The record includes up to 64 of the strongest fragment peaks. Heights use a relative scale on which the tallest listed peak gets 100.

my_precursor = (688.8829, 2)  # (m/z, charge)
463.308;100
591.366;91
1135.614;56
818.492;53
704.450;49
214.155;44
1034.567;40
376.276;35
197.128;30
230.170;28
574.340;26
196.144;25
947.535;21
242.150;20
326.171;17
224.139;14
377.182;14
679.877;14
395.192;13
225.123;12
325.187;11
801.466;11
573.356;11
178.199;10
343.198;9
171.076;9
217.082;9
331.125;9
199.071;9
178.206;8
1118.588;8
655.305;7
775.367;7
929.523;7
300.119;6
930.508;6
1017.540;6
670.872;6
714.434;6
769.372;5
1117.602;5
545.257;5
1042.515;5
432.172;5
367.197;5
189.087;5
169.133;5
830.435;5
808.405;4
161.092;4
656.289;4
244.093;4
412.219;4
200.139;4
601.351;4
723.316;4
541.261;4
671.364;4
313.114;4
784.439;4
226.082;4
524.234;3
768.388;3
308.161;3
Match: QLTSENLQSK(+229.16) (prob. 0.99)
Chemical formula: C55[13C]4H102N15[15N]O21
Calculated mass: 1375.7510 Da
Error: +0.2 ppm
Share of listed intensity explained: 81%
Bond coverage: 8 of 9
Observed mass: 1375.751 Da
Interpreted peaks: int. TS-CO 161.092; int. TS-H2O 171.076; int. TS 189.087; int. SE-H2O 199.071; a2 214.155; int. SE 217.082; b2-H2O 224.139; b2-NH3 225.123; int. EN-H2O 226.082; whole tag 230.170; b2 242.150; int. EN 244.093; int. SEN-H2O 313.114; b3-H2O 325.187; b3-NH3 326.171; int. SEN 331.125; b3 343.198; y1 376.276; b4-H2O 412.219; int. TSEN 432.172; y2 463.308; b5-H2O 541.261; y3-H2O 573.356; y3-NH3 574.340; y3 591.366; b6-H2O 655.305; b6-NH3 656.289; p-H2O^2+ 679.877; y4 704.450; b7-H2O 768.388; b7-NH3 769.372; y5-NH3 801.466; y5 818.492; y6-H2O 929.523; y6-NH3 930.508; y6 947.535; y7-NH3 1017.540; y7 1034.567; y8-H2O 1117.602; y8-NH3 1118.588; y8 1135.614

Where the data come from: Organism of origin: Mus musculus. The sample: run type: fraction series; material: liver; genotype: Hlcs floxed; time: 24 h fasted; tmt mix: eGFP-injected control and iCre-injected Hlcs liver knockout; fraction: 11. The digest was prepared with trypsin. Tandem mass spectra were obtained on Orbitrap Fusion Lumos by means of HCD fragmentation.